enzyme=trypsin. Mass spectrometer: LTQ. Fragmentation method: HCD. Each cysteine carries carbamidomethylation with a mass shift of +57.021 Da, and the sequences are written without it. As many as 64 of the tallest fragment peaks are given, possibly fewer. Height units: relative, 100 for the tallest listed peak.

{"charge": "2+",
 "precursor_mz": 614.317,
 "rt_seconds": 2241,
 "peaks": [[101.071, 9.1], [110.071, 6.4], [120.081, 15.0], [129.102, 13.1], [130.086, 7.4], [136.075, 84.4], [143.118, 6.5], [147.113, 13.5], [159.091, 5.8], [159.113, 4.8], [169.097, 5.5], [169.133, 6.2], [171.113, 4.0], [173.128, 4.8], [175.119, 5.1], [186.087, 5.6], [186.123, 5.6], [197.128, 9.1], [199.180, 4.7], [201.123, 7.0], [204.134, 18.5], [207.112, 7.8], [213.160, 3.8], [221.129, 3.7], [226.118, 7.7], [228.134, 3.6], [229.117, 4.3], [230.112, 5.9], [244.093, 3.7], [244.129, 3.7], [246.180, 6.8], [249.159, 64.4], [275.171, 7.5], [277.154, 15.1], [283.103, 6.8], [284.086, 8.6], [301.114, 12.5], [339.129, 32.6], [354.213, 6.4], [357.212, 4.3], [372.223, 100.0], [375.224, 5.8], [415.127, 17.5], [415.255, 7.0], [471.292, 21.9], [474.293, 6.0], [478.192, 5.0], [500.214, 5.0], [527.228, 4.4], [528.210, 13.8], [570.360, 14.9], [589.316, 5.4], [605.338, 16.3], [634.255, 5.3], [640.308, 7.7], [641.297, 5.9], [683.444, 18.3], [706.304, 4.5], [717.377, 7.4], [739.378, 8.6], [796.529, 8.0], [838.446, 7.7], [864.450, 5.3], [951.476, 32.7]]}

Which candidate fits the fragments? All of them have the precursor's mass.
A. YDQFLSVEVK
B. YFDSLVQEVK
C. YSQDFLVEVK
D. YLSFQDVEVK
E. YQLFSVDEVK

Which one? D, YLSFQDVEVK. Count of matched b and y ions: 4 for A, 3 for B, 4 for C, 9 for D and 4 for E.

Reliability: very strong
Peak annotations: Q immonium (101.071); F immonium (120.081); y1-H2O (129.102); y1-NH3 (130.086); Y immonium (136.075); y1 (147.113); y2 (246.180); a2 (249.159); b2 (277.154); y3-H2O (357.212); y3 (375.224); y4 (474.293); internal SFQD (478.192); y5 (589.316); y6 (717.377); y7 (864.450); y8 (951.476)